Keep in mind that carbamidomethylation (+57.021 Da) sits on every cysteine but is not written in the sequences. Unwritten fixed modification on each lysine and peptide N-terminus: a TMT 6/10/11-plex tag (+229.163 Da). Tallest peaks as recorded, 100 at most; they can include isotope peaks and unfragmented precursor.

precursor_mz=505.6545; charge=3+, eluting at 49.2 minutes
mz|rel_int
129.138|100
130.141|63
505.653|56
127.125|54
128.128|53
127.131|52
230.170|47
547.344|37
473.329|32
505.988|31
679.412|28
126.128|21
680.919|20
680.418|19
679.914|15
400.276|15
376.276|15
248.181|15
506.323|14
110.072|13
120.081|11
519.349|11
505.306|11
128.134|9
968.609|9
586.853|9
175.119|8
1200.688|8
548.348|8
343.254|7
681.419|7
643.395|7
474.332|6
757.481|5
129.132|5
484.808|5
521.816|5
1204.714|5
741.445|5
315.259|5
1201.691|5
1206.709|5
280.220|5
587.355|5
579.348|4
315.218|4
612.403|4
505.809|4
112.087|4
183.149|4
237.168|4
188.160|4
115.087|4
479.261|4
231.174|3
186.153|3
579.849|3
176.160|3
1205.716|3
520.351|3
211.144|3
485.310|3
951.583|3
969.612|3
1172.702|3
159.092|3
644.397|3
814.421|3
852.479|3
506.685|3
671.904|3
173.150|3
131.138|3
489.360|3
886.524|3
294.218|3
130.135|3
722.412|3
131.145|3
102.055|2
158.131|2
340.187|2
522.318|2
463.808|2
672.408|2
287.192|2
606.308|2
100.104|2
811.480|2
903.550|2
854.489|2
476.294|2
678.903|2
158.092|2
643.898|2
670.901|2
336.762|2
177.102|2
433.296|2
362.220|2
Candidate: LGFPLERPK (almost certain)
Calculated mass: 1513.9386 Da | Precursor error: +2.0 ppm | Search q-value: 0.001 | Neutral mass: 1513.942 Da
Peak labels: 102.06 -> imm. E | 112.09 -> imm. R-17 | 120.08 -> imm. F | 126.13 -> tag reporter | 127.13 -> tag reporter | 127.13 -> tag reporter | 128.13 -> tag reporter | 128.13 -> tag reporter | 129.13 -> tag reporter | 129.14 -> tag reporter | 130.14 -> tag reporter | 130.14 -> tag reporter | 131.14 -> tag reporter | 131.15 -> tag reporter | 183.15 -> internal PL-28 | 211.14 -> internal PL | 230.17 -> intact tag | 231.17 -> intact tag isotope | 237.17 -> y2^2+ | 315.22 -> y3^2+ | 315.26 -> a1 | 340.19 -> internal PLE | 343.25 -> b1 | 376.28 -> y1 | 400.28 -> b2 | 473.33 -> y2 | 474.33 -> y2 isotope | 476.29 -> y6-17^2+ | 484.81 -> y6^2+ | 485.31 -> y6^2+ isotope | 505.65 -> parent^3+ | 505.99 -> parent^3+ isotope | 506.32 -> parent^3+ 2nd isotope | 519.35 -> a3 | 520.35 -> a3 isotope | 521.82 -> b7^2+ | 522.32 -> b7^2+ isotope | 547.34 -> b3 | 548.35 -> b3 isotope | 586.85 -> y8^2+ | 587.36 -> y8^2+ isotope | 612.40 -> y3-17 | 741.45 -> y4-17 | 757.48 -> b5 | 886.52 -> b6 | 951.58 -> y6-17 | 968.61 -> y6 | 969.61 -> y6 isotope | 1172.70 -> y8

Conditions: Sample from Mus musculus. Sample details: strain: C57BL/6J; material: heart left ventricle. Digestion: trypsin. Run on Q Exactive, fragmented with HCD.